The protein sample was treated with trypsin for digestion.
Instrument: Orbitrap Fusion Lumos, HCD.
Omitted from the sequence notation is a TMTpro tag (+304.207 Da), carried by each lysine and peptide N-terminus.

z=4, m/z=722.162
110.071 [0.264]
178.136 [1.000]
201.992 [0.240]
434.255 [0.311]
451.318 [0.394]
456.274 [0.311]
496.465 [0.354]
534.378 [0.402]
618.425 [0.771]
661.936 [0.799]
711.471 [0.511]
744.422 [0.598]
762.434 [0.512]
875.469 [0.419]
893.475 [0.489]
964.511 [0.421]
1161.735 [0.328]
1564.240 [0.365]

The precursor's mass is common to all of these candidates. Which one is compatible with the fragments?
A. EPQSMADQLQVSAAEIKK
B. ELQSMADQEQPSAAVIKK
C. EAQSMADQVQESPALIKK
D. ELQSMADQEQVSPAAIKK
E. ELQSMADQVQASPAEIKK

ELQSMADQEQVSPAAIKK, labeled D. For the b and y ions, the match counts are 2 for A, 6 for B, 2 for C, 9 for D and 5 for E.

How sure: 99%
Marked peaks: y7++ at 661.936, y6++ at 618.425, b4-H2O at 744.422, b4 at 762.434, y8++ at 711.471, b5 at 893.475, b6 at 964.511, b5-H2O at 875.469, y4++ at 534.378, y1 at 451.318, b1 at 434.255